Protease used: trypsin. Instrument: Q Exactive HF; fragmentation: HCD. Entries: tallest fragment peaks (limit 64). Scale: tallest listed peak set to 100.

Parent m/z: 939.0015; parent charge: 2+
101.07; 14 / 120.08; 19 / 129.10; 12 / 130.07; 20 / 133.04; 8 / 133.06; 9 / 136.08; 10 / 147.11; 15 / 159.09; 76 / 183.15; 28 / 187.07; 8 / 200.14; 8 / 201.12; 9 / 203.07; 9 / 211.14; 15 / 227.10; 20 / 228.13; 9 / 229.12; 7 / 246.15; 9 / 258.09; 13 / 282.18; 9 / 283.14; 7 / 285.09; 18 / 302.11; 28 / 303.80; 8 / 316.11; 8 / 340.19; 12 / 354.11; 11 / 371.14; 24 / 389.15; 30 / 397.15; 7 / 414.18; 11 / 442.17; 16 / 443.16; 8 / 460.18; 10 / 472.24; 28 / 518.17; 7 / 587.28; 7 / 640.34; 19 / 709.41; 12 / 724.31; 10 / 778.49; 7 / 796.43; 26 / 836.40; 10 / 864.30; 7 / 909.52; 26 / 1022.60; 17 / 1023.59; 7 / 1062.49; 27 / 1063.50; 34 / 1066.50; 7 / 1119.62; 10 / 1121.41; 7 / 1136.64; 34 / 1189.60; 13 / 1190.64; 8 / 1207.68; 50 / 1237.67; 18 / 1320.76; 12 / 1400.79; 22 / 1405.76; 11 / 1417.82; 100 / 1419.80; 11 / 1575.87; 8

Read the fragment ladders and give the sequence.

Precursor (2+) at m/z 939.0015: neutral mass 1875.988 Da.

y-ion series, C-terminus onward, starting at 19.018 (water plus a proton):
y1 133.06: +114.04 = N
y2 246.15: +113.09 = L/I
y4 472.24: +226.09 = possibly E + P (order not shown)
y6 640.34: +168.10 = possibly A + P (order not shown)
y7 796.43: +156.09 = R
y8 909.52: +113.09 = L/I
y9 1022.60: +113.08 = L/I
y10 1136.64: +114.04 = N
y11 1207.68: +71.04 = A
y12 1320.76: +113.08 = L/I
y13 1417.82: +97.06 = P
y15 1575.87: +158.05 = possibly A + S, or G + T (order not shown)
Beyond the last y ion, up to the whole peptide (MH+): 301.13 = possibly D + W (order not shown)

Starting from a proton (1.007), the b series reads from the N-terminus:
b2 302.11: +301.10 = possibly D + W (order not shown)
b3 389.15: +87.04 = S
b4 460.18: +71.03 = A
b 1237.67: +777.49 = an open gap
b 1405.76: +168.09 = possibly A + P (order not shown)

Sequence with mass gaps: <gap 301.10>SAPLANLLR<gap 168.09><gap 226.09>LN. L stands for leucine or isoleucine, which have the same mass.

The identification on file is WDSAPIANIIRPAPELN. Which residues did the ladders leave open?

301.10 = WD (calculated 301.106)
168.09 = PA (calculated 168.090)
226.09 = PE (calculated 226.095)
The whole peptide comes to 1875.984 Da, against 1875.988 measured.

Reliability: secure, 99%
Peaks accounted for:
1417.82: y13
159.09: immonium W
1207.68: y11
1136.64: y10
389.15: b3
183.15: internal PI-CO
472.24: y4
302.11: b2
909.52: y8
796.43: y7
371.14: b3-H2O
1400.79: y13-NH3
227.10: internal PE
640.34: y6
1237.67: b11
1022.60: y9
442.17: b4-H2O
211.14: internal PI
340.19: internal PEL
709.41: y13++
1320.76: y12
1405.76: b13
460.18: b4
1119.62: y10-NH3
228.13: y2-H2O
203.07: internal DS
133.06: y1
246.15: y2
282.18: internal API
1575.87: y15
229.12: y2-NH3